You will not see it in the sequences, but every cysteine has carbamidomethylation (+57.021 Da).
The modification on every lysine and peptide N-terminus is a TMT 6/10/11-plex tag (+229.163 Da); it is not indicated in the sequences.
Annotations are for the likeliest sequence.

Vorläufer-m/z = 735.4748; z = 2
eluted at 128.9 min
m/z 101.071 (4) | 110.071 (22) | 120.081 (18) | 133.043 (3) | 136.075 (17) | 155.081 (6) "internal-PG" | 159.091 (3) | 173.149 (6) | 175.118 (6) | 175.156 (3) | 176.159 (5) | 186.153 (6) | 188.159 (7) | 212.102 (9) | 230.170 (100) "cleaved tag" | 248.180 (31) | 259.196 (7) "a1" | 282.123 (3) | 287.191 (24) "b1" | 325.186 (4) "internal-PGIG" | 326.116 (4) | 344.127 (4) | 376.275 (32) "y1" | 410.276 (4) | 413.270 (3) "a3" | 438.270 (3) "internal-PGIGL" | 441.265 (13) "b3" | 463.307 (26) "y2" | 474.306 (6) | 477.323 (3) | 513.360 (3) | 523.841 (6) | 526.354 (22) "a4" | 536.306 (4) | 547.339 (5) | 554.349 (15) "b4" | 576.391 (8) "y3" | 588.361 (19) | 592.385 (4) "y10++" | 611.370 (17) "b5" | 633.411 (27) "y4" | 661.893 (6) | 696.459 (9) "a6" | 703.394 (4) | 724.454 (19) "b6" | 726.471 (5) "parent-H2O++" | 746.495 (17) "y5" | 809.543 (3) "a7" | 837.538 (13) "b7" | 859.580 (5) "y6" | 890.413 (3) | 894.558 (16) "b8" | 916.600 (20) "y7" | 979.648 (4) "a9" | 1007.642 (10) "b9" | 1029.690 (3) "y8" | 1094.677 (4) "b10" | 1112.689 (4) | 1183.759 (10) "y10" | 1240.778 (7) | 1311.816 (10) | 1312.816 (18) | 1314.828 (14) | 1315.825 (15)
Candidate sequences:
1. GPGIGLLGISK (99%)
Chemical formula: C62[13C]8H122N14[15N]2O17 | Calculated monoisotopic mass: 1468.9383 Da | Mass error: -2.2 ppm | Neutral mass: 1468.935 Da | Stretches of unproven order: P2-G3

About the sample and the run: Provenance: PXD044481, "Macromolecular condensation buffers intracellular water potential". The analysed material came from Mus musculus. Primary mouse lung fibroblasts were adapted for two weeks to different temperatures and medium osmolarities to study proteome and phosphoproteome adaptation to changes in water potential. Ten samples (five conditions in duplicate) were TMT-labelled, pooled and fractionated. Conditions of this sample: material: primary lung fibroblasts; tmt channels: control, hypoosmotic, hyperosmotic, low temperature, high temperature (duplicates) mixed in one run. The protein sample was treated with trypsin for digestion. Fragment spectra were generated by HCD and measured on Q Exactive.